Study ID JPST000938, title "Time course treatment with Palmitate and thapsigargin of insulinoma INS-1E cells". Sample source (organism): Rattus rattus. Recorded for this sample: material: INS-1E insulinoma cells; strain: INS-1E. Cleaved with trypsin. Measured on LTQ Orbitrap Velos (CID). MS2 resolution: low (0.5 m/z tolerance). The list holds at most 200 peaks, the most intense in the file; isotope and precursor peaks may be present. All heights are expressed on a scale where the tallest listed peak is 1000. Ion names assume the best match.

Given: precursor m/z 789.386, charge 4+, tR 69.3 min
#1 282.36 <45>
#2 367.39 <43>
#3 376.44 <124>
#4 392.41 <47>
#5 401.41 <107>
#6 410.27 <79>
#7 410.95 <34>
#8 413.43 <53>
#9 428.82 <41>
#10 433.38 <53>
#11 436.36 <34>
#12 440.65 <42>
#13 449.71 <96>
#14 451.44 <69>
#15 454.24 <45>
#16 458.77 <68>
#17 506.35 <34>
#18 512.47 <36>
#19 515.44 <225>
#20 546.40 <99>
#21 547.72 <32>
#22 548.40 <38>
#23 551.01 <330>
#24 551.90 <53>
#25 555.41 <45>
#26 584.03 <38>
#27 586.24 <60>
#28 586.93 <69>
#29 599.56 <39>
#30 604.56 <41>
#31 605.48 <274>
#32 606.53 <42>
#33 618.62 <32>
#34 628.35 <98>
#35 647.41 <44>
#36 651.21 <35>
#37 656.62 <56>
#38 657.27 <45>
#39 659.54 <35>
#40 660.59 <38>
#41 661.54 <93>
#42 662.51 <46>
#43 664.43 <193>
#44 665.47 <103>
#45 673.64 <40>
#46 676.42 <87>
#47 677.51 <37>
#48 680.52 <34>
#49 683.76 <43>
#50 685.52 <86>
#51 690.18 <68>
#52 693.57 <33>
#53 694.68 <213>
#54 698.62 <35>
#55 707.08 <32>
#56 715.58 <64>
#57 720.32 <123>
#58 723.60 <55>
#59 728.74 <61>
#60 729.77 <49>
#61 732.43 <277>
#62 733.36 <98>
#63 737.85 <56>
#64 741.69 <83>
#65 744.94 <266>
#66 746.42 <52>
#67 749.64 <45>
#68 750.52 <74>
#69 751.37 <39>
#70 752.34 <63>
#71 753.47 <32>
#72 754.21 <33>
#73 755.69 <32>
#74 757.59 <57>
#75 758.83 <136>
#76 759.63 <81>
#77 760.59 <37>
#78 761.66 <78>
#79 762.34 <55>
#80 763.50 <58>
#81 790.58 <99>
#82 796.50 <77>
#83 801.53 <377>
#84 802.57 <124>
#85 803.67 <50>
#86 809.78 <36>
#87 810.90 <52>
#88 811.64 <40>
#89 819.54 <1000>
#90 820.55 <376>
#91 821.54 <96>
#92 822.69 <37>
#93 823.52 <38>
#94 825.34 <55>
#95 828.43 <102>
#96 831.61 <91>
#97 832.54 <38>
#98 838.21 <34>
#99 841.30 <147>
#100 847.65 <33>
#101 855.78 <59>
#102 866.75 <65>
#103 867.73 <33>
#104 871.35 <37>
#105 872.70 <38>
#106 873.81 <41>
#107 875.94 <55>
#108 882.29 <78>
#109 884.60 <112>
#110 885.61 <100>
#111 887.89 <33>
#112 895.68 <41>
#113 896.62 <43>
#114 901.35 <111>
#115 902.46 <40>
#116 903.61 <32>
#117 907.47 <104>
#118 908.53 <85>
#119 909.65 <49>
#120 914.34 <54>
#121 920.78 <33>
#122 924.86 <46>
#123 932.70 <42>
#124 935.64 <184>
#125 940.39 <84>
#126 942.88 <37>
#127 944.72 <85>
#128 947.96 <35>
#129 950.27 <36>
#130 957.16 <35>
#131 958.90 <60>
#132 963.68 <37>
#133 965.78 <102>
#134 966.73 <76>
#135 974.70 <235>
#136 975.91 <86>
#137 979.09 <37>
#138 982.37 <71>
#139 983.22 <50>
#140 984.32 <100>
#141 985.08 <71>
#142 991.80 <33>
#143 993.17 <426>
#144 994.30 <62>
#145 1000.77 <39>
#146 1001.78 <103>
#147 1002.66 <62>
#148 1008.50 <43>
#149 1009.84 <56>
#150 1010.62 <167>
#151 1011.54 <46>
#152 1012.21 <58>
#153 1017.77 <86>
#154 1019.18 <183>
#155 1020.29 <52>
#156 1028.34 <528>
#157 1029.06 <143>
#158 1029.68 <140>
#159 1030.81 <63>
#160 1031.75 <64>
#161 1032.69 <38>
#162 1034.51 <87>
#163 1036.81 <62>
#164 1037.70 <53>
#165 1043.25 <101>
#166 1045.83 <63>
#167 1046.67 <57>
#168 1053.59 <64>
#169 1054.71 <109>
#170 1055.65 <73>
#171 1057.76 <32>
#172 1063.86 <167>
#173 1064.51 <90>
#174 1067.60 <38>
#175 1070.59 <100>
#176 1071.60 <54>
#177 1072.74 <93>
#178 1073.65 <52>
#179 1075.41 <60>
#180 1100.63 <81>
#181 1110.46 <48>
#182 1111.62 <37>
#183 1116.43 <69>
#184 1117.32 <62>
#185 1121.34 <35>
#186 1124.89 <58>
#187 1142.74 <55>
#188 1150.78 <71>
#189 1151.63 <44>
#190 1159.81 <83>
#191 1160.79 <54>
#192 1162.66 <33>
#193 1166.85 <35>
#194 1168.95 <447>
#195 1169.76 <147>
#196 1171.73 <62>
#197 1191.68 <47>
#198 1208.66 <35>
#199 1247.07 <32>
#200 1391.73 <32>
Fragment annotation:
819.54	b_6 or b_14++
1028.34	y_18++
1168.95	y_21++
801.53	b_6-H2O
820.55	y_7
551.01	b_9++
732.43	b_5
664.43	y_6
1019.18	y_18-H2O++
1063.86	y_19++
841.30	y_14++
1029.68	b_8
376.44	b_1
802.57	b_6-H2O M+1
884.60	y_15++
901.35	b_15++
1054.71	y_19-H2O++
907.47	y_8
665.47	y_6 M+1
1043.25	b_18++
1070.59	y_9
546.40	b_3
733.36	b_5 M+1
821.54	y_7 M+1
661.54	b_4
1072.74	a_9
1100.63	b_9
1030.81	b_8 M+1
1171.73	b_10
1071.60	y_9 M+1
433.38	b_2
662.51	b_4 M+1
454.24	y_4
Putative IDs:
1. [iTRAQ8plex]-AGLDASPLAADTSYYQGVYSRPIM[Oxidation]NSS (99%)
Modified residues: an iTRAQ 8-plex tag on the N-terminus and oxidation on M24
Molecular formula: C130[13C]7H212N35[15N]O47S
Calculated monoisotopic mass: 3153.5231 Da
Matched intensity: 36%
Backbone bonds with an ion: 17 of 26
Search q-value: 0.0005
Order not fixed by the main ion series: P7-L8, D11-T12, Q16-V18, P22-I23, M24-S27